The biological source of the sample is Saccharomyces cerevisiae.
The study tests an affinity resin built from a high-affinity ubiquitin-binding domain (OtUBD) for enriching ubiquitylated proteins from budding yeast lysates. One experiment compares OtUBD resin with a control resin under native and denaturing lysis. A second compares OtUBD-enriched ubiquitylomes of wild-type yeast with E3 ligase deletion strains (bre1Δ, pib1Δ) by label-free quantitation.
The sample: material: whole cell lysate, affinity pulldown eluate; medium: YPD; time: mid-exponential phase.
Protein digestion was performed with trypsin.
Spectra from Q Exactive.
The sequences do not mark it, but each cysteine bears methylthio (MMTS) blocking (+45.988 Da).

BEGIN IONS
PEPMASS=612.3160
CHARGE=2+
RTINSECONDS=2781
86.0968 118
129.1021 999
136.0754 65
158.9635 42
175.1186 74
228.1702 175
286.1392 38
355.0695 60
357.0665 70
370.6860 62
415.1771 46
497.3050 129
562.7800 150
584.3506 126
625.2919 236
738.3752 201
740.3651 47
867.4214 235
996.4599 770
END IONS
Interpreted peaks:
86.0968	imm. L/I
136.0754	imm. Y
175.1186	y(1)+
228.1702	b(2)+
562.7800	y(9)++
625.2919	y(5)+
738.3752	y(6)+
867.4214	y(7)+
996.4599	y(8)+
Best match: VKEELGYTER 99%
PTMs: none; Formula: C53H86N14O19; Calculated monoisotopic mass: 1222.6194 Da; Precursor mass error: -1.6 ppm; Backbone bonds with an ion: 6 of 9; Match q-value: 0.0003; From protein: Nicotinate phosphoribosyltransferase (NPT1, P39683); Position in protein: 408-417; Observed mass: 1222.617 Da